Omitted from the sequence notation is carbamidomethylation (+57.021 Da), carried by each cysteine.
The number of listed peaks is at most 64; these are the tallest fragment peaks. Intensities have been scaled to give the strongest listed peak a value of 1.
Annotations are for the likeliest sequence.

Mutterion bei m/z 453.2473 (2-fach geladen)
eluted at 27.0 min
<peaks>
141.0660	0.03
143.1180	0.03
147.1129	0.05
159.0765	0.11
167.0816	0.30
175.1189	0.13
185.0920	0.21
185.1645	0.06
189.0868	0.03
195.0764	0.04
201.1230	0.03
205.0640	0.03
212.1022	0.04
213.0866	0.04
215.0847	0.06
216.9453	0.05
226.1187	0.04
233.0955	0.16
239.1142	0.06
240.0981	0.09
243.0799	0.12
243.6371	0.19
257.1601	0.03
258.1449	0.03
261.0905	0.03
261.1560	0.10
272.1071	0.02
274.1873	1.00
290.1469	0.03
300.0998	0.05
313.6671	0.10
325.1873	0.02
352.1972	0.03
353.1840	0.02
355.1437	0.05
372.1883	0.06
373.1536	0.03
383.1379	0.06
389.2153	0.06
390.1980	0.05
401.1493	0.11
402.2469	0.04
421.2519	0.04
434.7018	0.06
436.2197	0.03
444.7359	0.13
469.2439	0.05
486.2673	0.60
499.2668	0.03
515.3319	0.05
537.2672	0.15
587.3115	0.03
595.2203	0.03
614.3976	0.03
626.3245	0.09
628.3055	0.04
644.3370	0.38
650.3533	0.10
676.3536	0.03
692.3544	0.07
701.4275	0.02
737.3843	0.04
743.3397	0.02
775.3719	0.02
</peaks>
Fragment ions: 141.0660: b2-CH4SO, 175.1189: y1, 205.0640: b2, 373.1536: b4-H2O, 402.2469: y3, 444.7359: prec-NH3++, 515.3319: y4, 614.3976: y5, 701.4275: y6
Assignment: M(ox)GSVLVQR
Confidence in the match: 0.85
Could also be: none
Mods: oxidation on M1; Molecular formula: C37H68N12O12S; Precursor mass error: +0.0 ppm; Matched intensity: 8%; Cleavages seen: 5 of 7; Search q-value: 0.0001; Precursor neutral mass: 904.480 Da; Order taken from the database: M1-G2, V6-Q7

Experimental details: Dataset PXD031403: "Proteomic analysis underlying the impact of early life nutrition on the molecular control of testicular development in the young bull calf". The sample under study is from Bos taurus. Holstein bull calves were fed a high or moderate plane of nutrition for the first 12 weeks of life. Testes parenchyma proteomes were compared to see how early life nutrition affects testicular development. The enzyme used for digestion was trypsin. Fragmentation: HCD; instrument: Q Exactive.